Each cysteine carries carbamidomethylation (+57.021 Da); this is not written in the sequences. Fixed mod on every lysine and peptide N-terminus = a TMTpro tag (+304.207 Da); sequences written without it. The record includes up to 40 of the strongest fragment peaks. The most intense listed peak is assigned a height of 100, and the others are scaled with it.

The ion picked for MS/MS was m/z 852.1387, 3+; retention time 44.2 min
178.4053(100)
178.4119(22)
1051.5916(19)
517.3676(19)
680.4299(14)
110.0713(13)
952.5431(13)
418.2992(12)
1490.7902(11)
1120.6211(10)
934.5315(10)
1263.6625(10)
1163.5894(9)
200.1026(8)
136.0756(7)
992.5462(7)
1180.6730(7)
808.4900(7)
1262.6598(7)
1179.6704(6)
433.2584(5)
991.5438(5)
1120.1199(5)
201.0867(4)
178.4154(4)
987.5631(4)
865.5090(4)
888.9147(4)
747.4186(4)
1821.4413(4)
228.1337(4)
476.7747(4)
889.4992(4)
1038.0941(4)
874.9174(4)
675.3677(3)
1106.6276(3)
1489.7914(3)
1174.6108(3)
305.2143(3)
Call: LVYQGSIGGIVGDGRPVQHVQA [0.99]
Formula: C107[13C]7H185N31[15N]2O33
Error: -1.8 ppm
Explained intensity: 42%
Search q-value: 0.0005
Source protein: Protein TANC2 (TANC2, Q9HCD6)
Taxon: Homo sapiens
Observed mass: 2553.394 Da
Specificity: one end was not made by the enzyme
Order taken from the database: G12-D13, R15-A22
Labelled peaks:
- 934.5315: y8
- 991.5438: y9
- 1163.5894: y11
- 1262.6598: y12
- 1489.7914: y15
- 418.2992: b1
- 517.3676: b2
- 680.4299: b3
- 808.4900: b4
- 865.5090: b5
- 952.5431: b6
- 1179.6704: b9
- 200.1026: y2-H2O
- 201.0867: y2-NH3
- 228.1337: IGG internal
- 110.0713: immonium H
- 136.0756: immonium Y
- 305.2143: cleaved tag
- 1180.6730: b9 isotope
- 1263.6625: y12 isotope

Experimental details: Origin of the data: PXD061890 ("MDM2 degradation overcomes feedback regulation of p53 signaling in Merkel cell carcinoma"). This one is from Homo sapiens. Proteins were digested with trypsin. Mass spectrometer: Orbitrap Fusion Lumos. Fragmentation method: HCD.